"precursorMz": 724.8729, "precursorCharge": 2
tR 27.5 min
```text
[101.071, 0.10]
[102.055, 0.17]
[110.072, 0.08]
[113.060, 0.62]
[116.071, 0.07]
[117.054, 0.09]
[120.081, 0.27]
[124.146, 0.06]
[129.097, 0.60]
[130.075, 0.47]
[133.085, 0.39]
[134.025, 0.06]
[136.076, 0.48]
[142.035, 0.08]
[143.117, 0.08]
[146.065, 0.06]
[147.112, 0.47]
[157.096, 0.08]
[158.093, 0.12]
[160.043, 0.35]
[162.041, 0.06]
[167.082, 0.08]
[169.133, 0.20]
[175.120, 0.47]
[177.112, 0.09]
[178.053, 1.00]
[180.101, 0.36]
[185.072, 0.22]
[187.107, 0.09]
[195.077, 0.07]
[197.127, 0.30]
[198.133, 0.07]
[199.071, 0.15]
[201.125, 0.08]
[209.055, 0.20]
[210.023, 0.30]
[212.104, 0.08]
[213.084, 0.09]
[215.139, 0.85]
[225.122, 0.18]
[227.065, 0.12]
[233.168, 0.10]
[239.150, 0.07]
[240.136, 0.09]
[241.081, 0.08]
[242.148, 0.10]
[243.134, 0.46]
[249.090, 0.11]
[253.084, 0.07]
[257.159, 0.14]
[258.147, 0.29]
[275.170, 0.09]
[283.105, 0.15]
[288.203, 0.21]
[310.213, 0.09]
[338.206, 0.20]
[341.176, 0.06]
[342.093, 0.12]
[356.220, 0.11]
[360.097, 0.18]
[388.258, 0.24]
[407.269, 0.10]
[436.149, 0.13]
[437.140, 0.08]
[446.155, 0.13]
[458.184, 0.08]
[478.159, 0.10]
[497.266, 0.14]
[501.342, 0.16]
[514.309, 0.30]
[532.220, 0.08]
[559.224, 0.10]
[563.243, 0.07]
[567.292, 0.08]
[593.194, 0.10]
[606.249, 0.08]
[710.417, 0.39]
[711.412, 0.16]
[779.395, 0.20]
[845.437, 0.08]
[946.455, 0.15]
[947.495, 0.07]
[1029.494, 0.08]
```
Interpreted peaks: 101.071 = imm Q | 102.055 = a1 | 147.112 = y1 | 215.139 = a2 | 225.122 = b2-H2O | 243.134 = b2 | 257.159 = y2-H2O | 258.147 = y2-NH3 | 275.170 = y2 | 338.206 = b3-H2O | 356.220 = b3 | 388.258 = y3 | 446.155 = int. TNDD | 478.159 = int. M[+15.9949]TND | 501.342 = y4 | 845.437 = y7
Peptide: ELIM[+15.9949]TNDDILQK
Confidence: 0.90
Other possibilities: none close
Mods: oxidation on M4; Elemental formula: C61H105N15O23S; Error: +5.8 ppm; From protein: Armadillo repeat-containing protein 8 (Armc8, Q9DBR3); Protein positions: 591-602; Taxon: Mus musculus

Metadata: The sample was taken from Mus musculus. Recorded for this sample: strain: C57BL/6J; material: brain extracellular vesicles. Peptides were produced with trypsin as the protease. The spectra were recorded on Q Exactive HF.